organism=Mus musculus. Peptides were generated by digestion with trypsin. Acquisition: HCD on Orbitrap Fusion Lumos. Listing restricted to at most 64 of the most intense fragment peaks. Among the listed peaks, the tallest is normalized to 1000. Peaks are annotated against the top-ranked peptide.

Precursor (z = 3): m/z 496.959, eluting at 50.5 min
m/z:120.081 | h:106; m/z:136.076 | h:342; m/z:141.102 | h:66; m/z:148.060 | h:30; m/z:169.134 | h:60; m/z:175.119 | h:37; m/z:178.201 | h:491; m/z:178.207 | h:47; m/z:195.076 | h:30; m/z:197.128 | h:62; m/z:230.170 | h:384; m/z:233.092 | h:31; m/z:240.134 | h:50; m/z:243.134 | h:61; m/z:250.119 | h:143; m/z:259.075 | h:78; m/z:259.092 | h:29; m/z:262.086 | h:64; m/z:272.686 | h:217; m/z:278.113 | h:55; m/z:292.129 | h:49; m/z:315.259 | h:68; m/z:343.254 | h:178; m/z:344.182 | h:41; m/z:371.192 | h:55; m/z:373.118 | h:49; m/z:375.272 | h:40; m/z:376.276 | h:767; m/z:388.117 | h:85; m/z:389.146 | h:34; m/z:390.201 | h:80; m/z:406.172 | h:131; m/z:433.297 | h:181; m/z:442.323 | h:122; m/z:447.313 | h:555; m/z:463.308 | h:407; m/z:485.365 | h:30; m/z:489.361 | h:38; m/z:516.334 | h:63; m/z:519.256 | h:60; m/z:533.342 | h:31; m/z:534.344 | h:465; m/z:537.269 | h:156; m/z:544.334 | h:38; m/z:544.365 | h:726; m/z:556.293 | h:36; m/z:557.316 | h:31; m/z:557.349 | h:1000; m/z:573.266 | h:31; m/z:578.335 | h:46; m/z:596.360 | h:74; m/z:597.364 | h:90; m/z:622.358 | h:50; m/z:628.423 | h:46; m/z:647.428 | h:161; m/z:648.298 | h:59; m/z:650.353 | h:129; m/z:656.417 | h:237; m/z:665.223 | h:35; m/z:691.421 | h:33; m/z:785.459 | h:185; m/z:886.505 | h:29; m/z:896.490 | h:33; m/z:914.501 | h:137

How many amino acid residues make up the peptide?
The peptide has 11 residues.

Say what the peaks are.
376.28  y1+
447.31  y2+
544.37  y3+
272.69  y3++
278.11  b2+
406.17  b3+
519.26  b4+
648.30  b5+
533.34  y8-H2O++
389.15  b3-NH3+
250.12  a2+
371.19  internal QLE
136.08  immonium Y
230.17  tag ion

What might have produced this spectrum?
NYQLELALPAK[+229.1629], probability 99%

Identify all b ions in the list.
b2, b3, b4 and b5.

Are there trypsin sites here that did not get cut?
Missed cleavages: none.

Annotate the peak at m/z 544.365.
The signal at m/z 544.365 is annotated y3+: the last 3 residues (PAK), charge 1+.

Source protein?
Antiviral innate immune response receptor RIG-I (Rigi, Q6Q899), residues 246 to 256.